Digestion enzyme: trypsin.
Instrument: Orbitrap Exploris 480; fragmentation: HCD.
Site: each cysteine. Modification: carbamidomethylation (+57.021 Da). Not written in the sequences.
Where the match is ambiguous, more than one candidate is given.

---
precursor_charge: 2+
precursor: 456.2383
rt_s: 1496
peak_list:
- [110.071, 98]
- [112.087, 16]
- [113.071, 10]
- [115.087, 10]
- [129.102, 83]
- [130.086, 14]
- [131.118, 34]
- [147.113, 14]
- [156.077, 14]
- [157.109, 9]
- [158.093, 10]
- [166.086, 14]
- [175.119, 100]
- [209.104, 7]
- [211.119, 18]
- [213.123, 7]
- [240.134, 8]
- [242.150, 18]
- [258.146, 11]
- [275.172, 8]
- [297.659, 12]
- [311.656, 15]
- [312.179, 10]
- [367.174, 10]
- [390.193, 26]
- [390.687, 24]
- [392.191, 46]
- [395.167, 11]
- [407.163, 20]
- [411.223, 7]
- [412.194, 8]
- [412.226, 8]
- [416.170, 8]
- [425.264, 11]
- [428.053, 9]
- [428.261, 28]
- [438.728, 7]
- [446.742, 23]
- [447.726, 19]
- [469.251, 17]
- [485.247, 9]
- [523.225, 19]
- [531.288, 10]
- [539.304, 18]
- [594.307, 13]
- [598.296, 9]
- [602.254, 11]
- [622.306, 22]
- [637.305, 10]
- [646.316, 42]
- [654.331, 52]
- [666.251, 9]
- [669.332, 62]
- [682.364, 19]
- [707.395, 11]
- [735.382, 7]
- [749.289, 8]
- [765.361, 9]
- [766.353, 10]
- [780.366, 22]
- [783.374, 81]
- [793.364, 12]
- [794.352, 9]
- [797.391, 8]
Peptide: KEDNLHR (confidence 99%)
Formula: C37H62N14O13
Calculated monoisotopic mass: 910.4621 Da
Error: -0.0 ppm
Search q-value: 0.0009
Order taken from the database: none
Labelled peaks: 175.12 y1+; 110.07 imm(H); 783.37 y6+; 654.33 y5+; 392.19 y6++; 447.73 parent-NH3++; 539.30 y4+; 112.09 imm(R-NH3); 258.15 b2+; 425.26 y3+; 158.09 y1-NH3+; 766.35 y6-NH3+; 637.31 y5-NH3+; 312.18 y2+; 765.36 y6-H2O+; 157.11 y1-H2O+; 240.13 b2-H2O+